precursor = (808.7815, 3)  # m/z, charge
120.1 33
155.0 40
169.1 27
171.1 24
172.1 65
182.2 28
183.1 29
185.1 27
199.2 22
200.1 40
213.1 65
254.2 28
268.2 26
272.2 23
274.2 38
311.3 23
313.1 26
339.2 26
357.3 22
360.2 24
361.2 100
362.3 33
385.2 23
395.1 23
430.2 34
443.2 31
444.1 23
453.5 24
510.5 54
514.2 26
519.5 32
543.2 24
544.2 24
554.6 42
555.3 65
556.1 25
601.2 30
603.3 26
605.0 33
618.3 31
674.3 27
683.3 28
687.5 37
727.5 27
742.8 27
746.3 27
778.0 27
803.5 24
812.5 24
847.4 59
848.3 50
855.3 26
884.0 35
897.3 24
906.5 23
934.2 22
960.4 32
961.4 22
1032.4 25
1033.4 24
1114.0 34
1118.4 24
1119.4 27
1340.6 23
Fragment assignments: y2 361.2, y4^2 274.2, y5 618.3, y6 746.3, y7 847.4, y8 960.4, y10 1118.4, b2 169.1, b4 339.2, b12^2 519.5, b13^2 555.3, b23^2 1032.4, y5-NH3 601.2, b11-H2O 906.5, b12-H2O^2 510.5, a4 311.3, y2 iso1 362.3, y8 iso1 961.4
Candidates, best first:
1. APAVLATGVGSIAVVSAITQAADWR, 0.90
PTMs: none | Chemical formula: C108H178N30O33 | Mass error: +2.2 ppm | Matched intensity: 33% | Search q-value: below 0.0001 | Neutral mass: 2423.323 Da

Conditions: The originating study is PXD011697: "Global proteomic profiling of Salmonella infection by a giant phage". The sample originates from Salmonella phage SPN3US. Sample conditions: material: cells; medium: M9CA medium with glucose. The sample was digested using trypsin. The instrument in this experiment was Orbitrap Fusion Lumos. Fragment tolerance: 0.5 m/z.